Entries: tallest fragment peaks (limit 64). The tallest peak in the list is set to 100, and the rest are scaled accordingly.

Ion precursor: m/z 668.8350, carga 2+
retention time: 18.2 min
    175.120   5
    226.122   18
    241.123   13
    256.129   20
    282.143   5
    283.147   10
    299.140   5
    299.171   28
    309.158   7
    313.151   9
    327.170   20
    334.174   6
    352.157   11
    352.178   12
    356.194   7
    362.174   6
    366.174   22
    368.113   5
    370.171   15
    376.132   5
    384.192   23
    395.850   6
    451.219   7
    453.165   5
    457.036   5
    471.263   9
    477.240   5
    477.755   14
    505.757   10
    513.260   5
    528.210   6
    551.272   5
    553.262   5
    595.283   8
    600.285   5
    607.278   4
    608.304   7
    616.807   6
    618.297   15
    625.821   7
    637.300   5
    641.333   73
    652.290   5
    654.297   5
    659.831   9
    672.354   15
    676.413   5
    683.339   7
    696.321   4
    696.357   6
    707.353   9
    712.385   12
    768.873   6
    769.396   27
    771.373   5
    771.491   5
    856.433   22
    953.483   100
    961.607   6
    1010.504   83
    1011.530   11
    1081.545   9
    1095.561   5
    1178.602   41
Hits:
#1 GTPGPVGAPGDAGQR 45%
#2 other 55%
Ion assignments: y13 = 1178.602, b3 = 256.129, parent-H2O++ = 659.831, y12 = 1081.545, b4 = 313.151, y1 = 175.120, y8 = 771.373

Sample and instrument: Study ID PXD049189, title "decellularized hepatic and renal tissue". Sample source (organism): Mus musculus. Proteins were proteolysed with trypsin. Data were collected on impact II.